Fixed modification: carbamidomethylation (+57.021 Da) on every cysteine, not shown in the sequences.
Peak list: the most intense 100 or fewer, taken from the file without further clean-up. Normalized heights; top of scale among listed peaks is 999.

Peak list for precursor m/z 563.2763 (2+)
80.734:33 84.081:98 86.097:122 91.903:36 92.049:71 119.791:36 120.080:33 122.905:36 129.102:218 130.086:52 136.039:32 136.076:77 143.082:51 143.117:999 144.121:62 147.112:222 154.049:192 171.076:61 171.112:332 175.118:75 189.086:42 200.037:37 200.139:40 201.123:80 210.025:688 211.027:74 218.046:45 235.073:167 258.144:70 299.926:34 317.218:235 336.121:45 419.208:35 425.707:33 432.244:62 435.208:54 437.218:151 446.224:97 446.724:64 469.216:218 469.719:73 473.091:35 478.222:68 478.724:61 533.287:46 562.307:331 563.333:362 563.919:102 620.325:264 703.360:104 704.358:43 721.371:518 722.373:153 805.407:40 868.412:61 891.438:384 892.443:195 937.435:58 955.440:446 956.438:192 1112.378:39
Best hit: AVSM(ox)TSTDGLK (99%)
Modified residues: oxidation on M4
Chemical formula: C45H80N12O19S
Error: -0.3 ppm
Measured neutral mass: 1124.538 Da
Matched peaks:
84.081 imm(K-NH3)
86.097 imm(L/I)
129.102 y1-H2O
130.086 y1-NH3
143.117 a2
144.121 a2 13C
147.112 y1
171.076 TS-H2O internal
171.112 b2
189.086 TS internal
235.073 SM(ox) internal
258.144 b3
317.218 y3
336.121 SM(ox)T internal
432.244 y4
446.224 y9-CH4SO++
446.724 y9-CH4SO++ 13C
469.216 y9-H2O++
469.719 y9-H2O++ 13C
478.222 y9++
478.724 y9++ 13C
533.287 y5
620.325 y6
703.360 y7-H2O
704.358 y7-H2O 13C
721.371 y7
722.373 y7 13C
868.412 y8
891.438 y9-CH4SO
892.443 y9-CH4SO 13C
937.435 y9-H2O
955.440 y9
956.438 y9 13C

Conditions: Conditions of this sample: organism: bacterioplankton community (unclassified bacteria); material: seawater, 0.2-3 µm filter fraction (free-living bacteria); setting: coastal North Sea, 1 m depth, spring phytoplankton bloom; time: sampling day 7; time of day: 9 pm (late); fraction: gel slice 19. The protease used was trypsin. The measurements used Q Exactive as the mass spectrometer and HCD for fragmentation.